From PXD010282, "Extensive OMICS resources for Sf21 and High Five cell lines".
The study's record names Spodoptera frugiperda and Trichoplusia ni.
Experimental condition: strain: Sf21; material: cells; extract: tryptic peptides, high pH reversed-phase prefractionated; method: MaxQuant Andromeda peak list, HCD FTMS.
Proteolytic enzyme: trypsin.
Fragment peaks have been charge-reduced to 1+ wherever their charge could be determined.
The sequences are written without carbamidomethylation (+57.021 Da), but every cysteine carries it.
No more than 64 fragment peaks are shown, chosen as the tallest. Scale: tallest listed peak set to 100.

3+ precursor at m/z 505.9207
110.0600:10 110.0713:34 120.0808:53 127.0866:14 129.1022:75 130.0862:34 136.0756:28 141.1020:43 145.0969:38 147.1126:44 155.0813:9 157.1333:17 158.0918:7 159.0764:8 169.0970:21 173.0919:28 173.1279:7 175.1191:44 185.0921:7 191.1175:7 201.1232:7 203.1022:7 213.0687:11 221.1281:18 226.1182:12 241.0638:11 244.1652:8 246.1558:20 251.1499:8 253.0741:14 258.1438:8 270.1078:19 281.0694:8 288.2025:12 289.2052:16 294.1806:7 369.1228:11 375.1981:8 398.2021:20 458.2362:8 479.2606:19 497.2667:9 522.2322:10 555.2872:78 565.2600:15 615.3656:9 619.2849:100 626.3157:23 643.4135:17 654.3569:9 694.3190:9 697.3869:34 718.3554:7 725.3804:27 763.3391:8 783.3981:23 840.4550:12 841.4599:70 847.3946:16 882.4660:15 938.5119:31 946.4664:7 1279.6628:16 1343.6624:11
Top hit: ATPGDKVEVPM(ox)EAR
Posterior probability: 0.99
Calculated mass: 1514.7399 Da; Mass error: +0.2 ppm; Share of listed intensity explained: 39%; Bonds covered: 9 of 13; Order taken from the database: A1-T2, P3-K6
Assignments:
619.28 → y5
555.29 → y5-CH4SO
175.12 → y1
145.10 → a2
173.09 → b2
626.32 → internal-PGDKVE
783.40 → y7-CH4SO
398.20 → internal-PGDK
246.16 → y2
270.11 → internal-PGD
847.39 → y7
1279.66 → y12-CH4SO
882.47 → y8-CH4SO
1343.66 → y12
522.23 → y4
155.08 → b2-H2O
654.36 → y6-CH4SO
375.20 → y3
458.24 → y4-CH4SO
718.36 → y6
158.09 → y1-NH3
946.47 → y8